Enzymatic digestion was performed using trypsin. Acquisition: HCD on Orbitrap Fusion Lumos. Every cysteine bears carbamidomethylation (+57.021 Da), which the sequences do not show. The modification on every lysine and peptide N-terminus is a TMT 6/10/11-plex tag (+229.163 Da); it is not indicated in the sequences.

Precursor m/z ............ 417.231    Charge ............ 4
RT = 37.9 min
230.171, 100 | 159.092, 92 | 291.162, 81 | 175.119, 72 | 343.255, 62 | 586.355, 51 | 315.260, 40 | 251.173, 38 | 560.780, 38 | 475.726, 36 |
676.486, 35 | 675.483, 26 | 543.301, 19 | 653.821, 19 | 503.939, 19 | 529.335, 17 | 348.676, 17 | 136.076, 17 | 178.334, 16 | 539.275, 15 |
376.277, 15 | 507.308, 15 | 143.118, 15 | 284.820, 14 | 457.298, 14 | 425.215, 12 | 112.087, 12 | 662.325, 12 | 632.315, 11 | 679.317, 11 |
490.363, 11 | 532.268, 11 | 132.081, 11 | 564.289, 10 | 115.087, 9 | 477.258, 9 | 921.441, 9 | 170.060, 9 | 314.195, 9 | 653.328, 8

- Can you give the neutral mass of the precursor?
  Result 1664.895 Da; calc: (m/z − 1.00728) × 4.

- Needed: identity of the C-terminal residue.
  Residue: arginine (R).

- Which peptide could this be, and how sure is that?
    LWGIDRDSYRR (99%)

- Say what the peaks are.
  imm R-NH3 (112.087); imm Y (136.076); imm W (159.092); y_1 (175.119); tag ion (230.171); y_6^3 (284.820); y_4^2 (291.162); y_2-NH3 (314.195); a_1 (315.260); b_1 (343.255); y_5^2 (348.676); y_7-NH3^2 (475.726); y_3-NH3 (477.258); b_2 (529.335); y_8-NH3^2 (532.268); b_7^2 (543.301); y_9-NH3^2 (560.780); y_4-NH3 (564.289); b_3 (586.355); y_10-H2O^2 (653.328); y_10-NH3^2 (653.821); y_5-NH3 (679.317)

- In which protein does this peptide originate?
  cAMP-dependent protein kinase type I-beta regulatory subunit (PRKAR1B, P31321), residues 223 to 233 (other genes whose proteins hold it: 1).

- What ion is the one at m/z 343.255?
  The ion observed at m/z 343.255 is b_1. It represents the first residue (L), charge 1+.

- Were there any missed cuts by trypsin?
  Yes: after R6 and R10 (2 in all).